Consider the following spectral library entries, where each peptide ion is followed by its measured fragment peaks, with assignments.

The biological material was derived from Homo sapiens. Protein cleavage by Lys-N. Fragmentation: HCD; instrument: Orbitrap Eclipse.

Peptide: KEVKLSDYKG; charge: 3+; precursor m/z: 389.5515
129.102 = 100
136.075 = 15 = Imm-Y
183.112 = 2 = int LS-H2O
183.148 = 2
187.108 = 2 = y2-NH3
201.123 = 6 = int LS
203.066 = 2 = int SD
204.134 = 13 = y2
213.122 = 3
228.170 = 5 = int VK
229.024 = 2
240.134 = 3 = b2-H2O
241.117 = 8 = b2-NH3
247.143 = 2
251.103 = 1
277.188 = 7
282.181 = 3
282.676 = 2
285.702 = 2
291.185 = 6 = b5-NH3++
292.164 = 8 = int YK
316.148 = 2 = int LSD
329.218 = 2 = a3
334.702 = 2 = b6-NH3++
339.204 = 2 = b3-H2O
340.185 = 6 = b3-NH3
357.212 = 7 = b3
364.869 = 3
366.128 = 2 = int SDY
367.196 = 15 = y3
377.873 = 3
378.201 = 7
383.208 = 2
383.875 = 17 = parent-NH3+++
392.215 = 4 = b7-NH3++
400.727 = 3 = b7++
405.719 = 3 = y7++
442.302 = 2
444.243 = 2 = int KLSD
451.230 = 2
452.287 = 4
455.253 = 3 = y8++
459.748 = 6
468.272 = 4
470.297 = 3 = int EVKL
473.748 = 2 = b8-NH3++
482.215 = 4
485.305 = 4 = b4
502.261 = 3
510.769 = 7 = y9-H2O++
511.265 = 4 = y9-NH3++
519.776 = 4 = y9++
551.246 = 2 = y5-H2O
552.234 = 2 = y5-NH3
569.255 = 18 = y5
589.296 = 1
607.305 = 3
654.346 = 3
672.353 = 3
682.340 = 9 = y6
783.424 = 2 = b7-NH3
810.439 = 5 = y7
811.432 = 2
817.413 = 2
Match confidence: 99%

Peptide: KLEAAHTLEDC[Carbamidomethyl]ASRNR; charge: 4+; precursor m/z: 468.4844
129.102 = 100
130.050 = 14
133.042 = 11 = Imm-C(cam)
173.093 = 10
187.144 = 7
197.166 = 13
215.139 = 10
229.040 = 23
243.136 = 14
261.970 = 7
314.171 = 9 = int LEA
325.686 = 9 = b6++
328.081 = 6
382.185 = 40 = y6++
387.387 = 6
425.703 = 8
439.699 = 15 = y7++
453.545 = 11 = y11+++
453.880 = 17 = y11+++ isotope
459.726 = 19
459.978 = 15
464.229 = 18 = parent-NH3++++
464.483 = 11 = parent-NH3++++ isotope
464.642 = 11
464.845 = 9
471.225 = 8
471.556 = 11
482.571 = 12
495.229 = 14
500.902 = 11 = y13+++
504.218 = 25 = y8++
506.254 = 11
513.300 = 10 = b5
531.914 = 13
537.913 = 21
544.261 = 13
548.527 = 11
552.519 = 9
552.780 = 40
553.029 = 12
560.764 = 37 = y9++
575.610 = 16
581.312 = 10
581.614 = 27 = y15+++
611.285 = 60 = y10++
637.342 = 12
638.304 = 9
646.376 = 14
670.810 = 11 = y11-H2O++
677.332 = 15
679.812 = 22 = y11++
715.323 = 11 = y12++
715.842 = 8
750.850 = 14 = y13++
751.355 = 19 = y13++ isotope
Match confidence: 99%

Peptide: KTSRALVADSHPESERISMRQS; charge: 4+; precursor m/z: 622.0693
120.081 = 2
129.102 = 16
161.093 = 3
225.098 = 8 = int SH
229.035 = 5
230.149 = 2 = b2
244.130 = 3
345.176 = 5
439.238 = 3 = y7++
440.546 = 4 = y11+++
450.847 = 2
480.240 = 2
486.236 = 5 = y12+++
509.251 = 2
515.247 = 12 = y13+++
516.241 = 2
543.769 = 2
547.274 = 5 = y9++
560.809 = 3
561.312 = 4
569.821 = 13
574.813 = 3 = b11-H2O++
575.300 = 3 = b11-NH3++
577.274 = 2 = y15+++
577.597 = 2
583.808 = 9 = b11++
596.302 = 3
600.307 = 7
600.555 = 2
608.282 = 2 = y5
611.309 = 2
611.796 = 5 = y10++
612.807 = 3
613.311 = 5
613.556 = 7
616.801 = 3
617.304 = 4
617.564 = 6 = parent-H2O++++
617.813 = 30 = parent-NH3++++
618.063 = 31 = parent-NH3++++ isotope
651.810 = 6 = y11-NH3++
660.321 = 100 = y11++
671.665 = 4 = y18+++
704.359 = 3
706.028 = 2
709.369 = 2
728.846 = 6 = y12++
752.709 = 5 = y20+++
753.372 = 4
772.369 = 8 = y13++
775.028 = 2
786.393 = 12 = y21+++
813.368 = 3
814.427 = 3
828.410 = 3
829.884 = 6 = y14++
865.398 = 6 = y15++
899.446 = 8
925.505 = 4 = b9-NH3
942.532 = 16 = b9
955.475 = 2
1011.554 = 6 = b10-H2O
1029.556 = 11 = b10
1030.573 = 4
Match confidence: 99%